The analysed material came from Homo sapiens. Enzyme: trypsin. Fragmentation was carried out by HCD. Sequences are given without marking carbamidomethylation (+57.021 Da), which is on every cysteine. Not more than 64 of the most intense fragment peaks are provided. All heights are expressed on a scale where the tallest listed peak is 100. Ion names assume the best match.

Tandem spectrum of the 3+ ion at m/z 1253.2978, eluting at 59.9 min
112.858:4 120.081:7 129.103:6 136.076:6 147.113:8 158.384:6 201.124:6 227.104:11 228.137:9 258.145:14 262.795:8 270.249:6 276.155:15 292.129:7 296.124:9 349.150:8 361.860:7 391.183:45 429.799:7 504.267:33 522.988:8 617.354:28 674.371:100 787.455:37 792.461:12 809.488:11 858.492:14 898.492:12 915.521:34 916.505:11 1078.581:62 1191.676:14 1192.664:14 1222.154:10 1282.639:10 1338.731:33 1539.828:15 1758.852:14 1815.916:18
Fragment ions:
* 147.11 = y1
* 276.16 = y2
* 391.18 = y3
* 504.27 = y4
* 617.35 = y5
* 674.37 = y6
* 787.46 = y7
* 915.52 = y8
* 1078.58 = y9
* 1191.68 = y10
* 1338.73 = y11
* 1815.92 = y16
* 228.14 = b2
* 809.49 = b8
* 129.10 = y1-18
* 258.15 = y2-18
* 898.49 = y8-17
* 792.46 = b8-17
* 201.12 = int. SI
* 227.10 = int. PE
* 292.13 = int. YQ
* 349.15 = int. GGYA
* 120.08 = imm(F)
* 136.08 = imm(Y)
Best hit: INLNGIAIGDGYSDPESIIGGYAEFLYQIGLLDEK
Probability correct: 90%
Modifications: none | Elemental formula: C171H261N39O56 | Calculated mass: 3756.8774 Da | Share of listed intensity explained: 79% | Bonds covered: 14 of 34 | Neutral mass: 3756.872 Da | Order not fixed by the main ion series: I1-N2, L3-I8, G9-I19, G20-E24